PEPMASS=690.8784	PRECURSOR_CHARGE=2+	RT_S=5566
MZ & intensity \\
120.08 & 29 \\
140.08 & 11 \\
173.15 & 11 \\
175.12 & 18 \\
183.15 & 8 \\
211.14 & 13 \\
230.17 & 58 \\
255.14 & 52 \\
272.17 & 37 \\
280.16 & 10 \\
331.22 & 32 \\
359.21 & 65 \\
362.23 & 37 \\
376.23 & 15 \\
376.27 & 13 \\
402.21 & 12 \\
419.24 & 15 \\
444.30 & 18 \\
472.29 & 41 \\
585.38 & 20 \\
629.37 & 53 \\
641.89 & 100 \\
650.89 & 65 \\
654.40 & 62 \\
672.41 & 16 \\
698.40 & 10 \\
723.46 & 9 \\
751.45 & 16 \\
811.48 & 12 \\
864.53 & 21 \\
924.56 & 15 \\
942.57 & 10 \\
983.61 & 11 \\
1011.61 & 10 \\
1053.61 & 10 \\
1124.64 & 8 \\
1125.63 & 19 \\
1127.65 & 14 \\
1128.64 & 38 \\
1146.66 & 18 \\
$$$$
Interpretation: [TMT6plex]-EILS[Phospho]PLFPR
ID confidence: 99%
Chemical formula: C59[13C]4H103N13[15N]O18P
Calculated mass: 1379.7417 Da
Mass error: +0.4 ppm
Intensity explained: 69%
Source protein: Protein TASOR 2 (TASOR2, Q5VWN6)
Neutral mass: 1379.742 Da
Order not fixed by the main ion series: P5-L6
Peak assignments:
- 175.12: y(1)
- 272.17: y(2)
- 419.24: y(3)
- 629.37: y(5)
- 359.21: b(1)
- 472.29: b(2)
- 585.38: b(3)
- 255.14: y(2)-NH3
- 402.21: y(3)-NH3
- 698.40: y(6)-H3PO4
- 811.48: y(7)-H3PO4
- 924.56: y(8)-H3PO4
- 654.40: b(4)-H3PO4
- 751.45: b(5)-H3PO4
- 864.53: b(6)-H3PO4
- 1011.61: b(7)-H3PO4
- 331.22: a(1)
- 444.30: a(2)
- 641.89: parent-H3PO4²⁺
- 183.15: int. PL-CO
- 211.14: int. PL
- 120.08: imm. F
- 230.17: tag ion

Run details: Taxonomy: Homo sapiens. Digested with trypsin. Acquisition was done on Q Exactive.